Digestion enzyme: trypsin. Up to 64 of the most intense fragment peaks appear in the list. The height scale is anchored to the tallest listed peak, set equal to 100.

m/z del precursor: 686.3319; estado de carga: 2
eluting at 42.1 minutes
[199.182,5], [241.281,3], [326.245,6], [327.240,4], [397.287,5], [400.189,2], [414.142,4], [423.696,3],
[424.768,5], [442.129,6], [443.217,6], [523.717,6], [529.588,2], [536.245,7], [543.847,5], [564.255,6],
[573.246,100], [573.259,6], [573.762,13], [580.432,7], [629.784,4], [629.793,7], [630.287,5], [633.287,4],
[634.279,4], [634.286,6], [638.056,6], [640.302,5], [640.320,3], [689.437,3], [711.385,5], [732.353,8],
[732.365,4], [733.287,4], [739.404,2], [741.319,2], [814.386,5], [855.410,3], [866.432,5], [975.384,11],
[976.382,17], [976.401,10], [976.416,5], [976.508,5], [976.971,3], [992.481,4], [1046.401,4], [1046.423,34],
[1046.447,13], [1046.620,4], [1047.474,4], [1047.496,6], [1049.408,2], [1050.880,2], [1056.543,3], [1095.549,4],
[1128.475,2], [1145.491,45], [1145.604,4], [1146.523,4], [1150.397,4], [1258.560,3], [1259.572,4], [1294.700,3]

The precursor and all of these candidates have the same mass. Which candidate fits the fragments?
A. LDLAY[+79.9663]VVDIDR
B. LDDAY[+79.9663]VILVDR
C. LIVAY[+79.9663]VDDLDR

Candidate C: LIVAY[+79.9663]VDDLDR.

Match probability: 99%
Ions assigned:
y9++: 573.246
y9: 1145.491
y8: 1046.423
y7: 975.384
y6: 732.353
y10++: 629.793
b3: 326.245
y8++: 523.717
internal-VDDL: 443.217
b5: 640.302
a2: 199.182
b4: 397.287
y5: 633.287
y10 13C: 1259.572
internal-VAY[+79.9663]: 414.142
y10: 1258.560
y9-NH3: 1128.475